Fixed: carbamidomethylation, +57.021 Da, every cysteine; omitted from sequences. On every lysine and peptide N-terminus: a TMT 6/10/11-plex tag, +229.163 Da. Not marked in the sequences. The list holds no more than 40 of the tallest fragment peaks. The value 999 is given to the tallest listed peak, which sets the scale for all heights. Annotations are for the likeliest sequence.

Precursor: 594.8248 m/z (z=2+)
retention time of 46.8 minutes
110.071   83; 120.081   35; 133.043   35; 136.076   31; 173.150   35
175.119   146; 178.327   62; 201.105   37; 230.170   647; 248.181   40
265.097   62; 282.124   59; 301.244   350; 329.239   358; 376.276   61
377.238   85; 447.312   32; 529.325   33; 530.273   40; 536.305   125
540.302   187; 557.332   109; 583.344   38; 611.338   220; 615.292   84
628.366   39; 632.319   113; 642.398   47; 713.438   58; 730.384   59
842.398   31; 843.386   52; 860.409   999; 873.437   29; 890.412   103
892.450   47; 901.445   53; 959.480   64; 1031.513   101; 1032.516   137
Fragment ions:
175.119	y1+ +R
632.319	y5+
860.409	y7+ +PM
329.239	b1+ +V
557.332	b3+ +PM
901.445	b6+ +PSC
615.292	y5-NH3+
842.398	y7-H2O+
843.386	y7-NH3+
301.244	a1+
133.043	imm C(cam)
230.170	cleaved tag
Matches:
1. VPMPSCLR: 0.95
PTMs: only the fixed ones
Calculated mass: 1187.6358 Da
Error: -0.6 ppm
Share of listed intensity explained: 60%
Bonds covered: 4 of 7
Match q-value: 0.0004
Protein: Chondroitin sulfate proteoglycan 4 (CSPG4, Q6UVK1)
Location: 528-535
Taxon: Homo sapiens
Neutral mass: 1187.635 Da
Order not fixed by the main ion series: P2-M3, P4-C6

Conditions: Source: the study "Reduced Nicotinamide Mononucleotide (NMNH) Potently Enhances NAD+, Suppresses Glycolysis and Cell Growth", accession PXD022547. The sample was obtained from Homo sapiens. Conditions of this sample: material: cultured cells. The proteins underwent trypsin digestion. MS instrument: Orbitrap Fusion Lumos | fragmentation: HCD.